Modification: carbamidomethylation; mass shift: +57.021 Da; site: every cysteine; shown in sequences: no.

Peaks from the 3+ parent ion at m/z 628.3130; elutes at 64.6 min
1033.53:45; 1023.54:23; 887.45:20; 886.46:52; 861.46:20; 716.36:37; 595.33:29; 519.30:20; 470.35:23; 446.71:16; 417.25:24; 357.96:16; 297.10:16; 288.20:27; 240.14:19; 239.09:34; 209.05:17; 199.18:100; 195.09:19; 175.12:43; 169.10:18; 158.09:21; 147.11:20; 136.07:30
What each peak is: y1-NH3 158.09; y1 175.12; internal GH 195.09; a2 199.18; y2 288.20; y3 417.25; y6 716.36; y8 886.46; y9 1033.53
Match: LINAEDGHFGISPDELR
Estimated probability: 0.90
PTMs: none
Elemental formula: C82H127N23O28
Error: -2.6 ppm
Matched intensity: 53%
Source protein: Uncharacterized protein (NITMOv2_1725, A0A0K2GB22)
Observed mass: 1881.917 Da

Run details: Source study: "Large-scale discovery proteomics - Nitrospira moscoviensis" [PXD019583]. Species of origin: Nitrospira moscoviensis. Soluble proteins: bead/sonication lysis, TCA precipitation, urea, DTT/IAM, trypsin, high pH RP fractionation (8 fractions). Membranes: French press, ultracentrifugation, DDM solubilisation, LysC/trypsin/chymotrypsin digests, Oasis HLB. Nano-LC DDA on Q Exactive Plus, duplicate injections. Sample conditions: run type: fraction series; strain: M-1; genome: NZ_CP011801.1; material: cells; medium: NOB mineral salts medium with nitrite; setting: membrane bioreactor, steady state; extract: soluble protein fraction, high pH reversed-phase fractionated; fraction: high pH fraction 8. The peptides come from proteins digested with trypsin.